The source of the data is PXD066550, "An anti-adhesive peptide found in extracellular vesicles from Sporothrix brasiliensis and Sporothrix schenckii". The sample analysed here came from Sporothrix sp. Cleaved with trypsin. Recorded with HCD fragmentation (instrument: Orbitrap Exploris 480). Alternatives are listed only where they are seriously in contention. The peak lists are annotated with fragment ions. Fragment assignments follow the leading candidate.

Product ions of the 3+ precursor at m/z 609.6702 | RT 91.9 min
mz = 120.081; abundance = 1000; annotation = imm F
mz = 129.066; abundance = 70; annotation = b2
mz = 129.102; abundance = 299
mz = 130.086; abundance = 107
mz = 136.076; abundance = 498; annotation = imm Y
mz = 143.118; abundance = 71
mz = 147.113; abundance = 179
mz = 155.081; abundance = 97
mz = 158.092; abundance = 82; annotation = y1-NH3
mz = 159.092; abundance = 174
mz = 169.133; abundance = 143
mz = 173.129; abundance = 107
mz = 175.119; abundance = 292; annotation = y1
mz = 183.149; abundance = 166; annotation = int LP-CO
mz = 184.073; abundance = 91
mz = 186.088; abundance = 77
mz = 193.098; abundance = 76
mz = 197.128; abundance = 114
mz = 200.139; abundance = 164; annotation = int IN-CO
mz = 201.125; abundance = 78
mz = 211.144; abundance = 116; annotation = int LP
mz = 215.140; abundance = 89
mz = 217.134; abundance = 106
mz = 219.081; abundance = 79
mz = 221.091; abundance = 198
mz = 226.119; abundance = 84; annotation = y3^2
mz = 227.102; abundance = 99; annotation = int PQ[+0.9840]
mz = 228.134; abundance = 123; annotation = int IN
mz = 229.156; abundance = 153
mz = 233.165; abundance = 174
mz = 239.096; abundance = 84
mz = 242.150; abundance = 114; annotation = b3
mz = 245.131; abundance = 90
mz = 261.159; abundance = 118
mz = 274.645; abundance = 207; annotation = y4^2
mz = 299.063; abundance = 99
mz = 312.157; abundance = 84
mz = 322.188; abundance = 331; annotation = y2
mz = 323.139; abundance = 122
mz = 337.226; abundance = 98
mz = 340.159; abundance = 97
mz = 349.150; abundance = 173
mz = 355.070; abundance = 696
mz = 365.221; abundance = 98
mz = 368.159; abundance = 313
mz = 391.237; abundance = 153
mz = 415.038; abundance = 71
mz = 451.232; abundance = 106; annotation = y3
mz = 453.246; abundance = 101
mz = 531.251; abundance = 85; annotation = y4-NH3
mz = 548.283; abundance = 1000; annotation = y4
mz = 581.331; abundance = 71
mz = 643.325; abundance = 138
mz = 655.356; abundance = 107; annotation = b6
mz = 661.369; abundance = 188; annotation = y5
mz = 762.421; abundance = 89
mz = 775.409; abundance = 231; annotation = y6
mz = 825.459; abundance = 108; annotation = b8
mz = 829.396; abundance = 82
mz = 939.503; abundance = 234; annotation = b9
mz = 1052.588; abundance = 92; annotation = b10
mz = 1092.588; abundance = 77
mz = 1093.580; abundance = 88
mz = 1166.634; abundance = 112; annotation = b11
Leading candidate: AGLYLHGINLNLPQ[+0.9840]FR, 0.99
Modifications: deamidation on Q14
Calculated mass: 1825.9839 Da
Share of listed intensity explained: 51%
Protein match: tRNA ligase (trl1, A0ABP0BG84)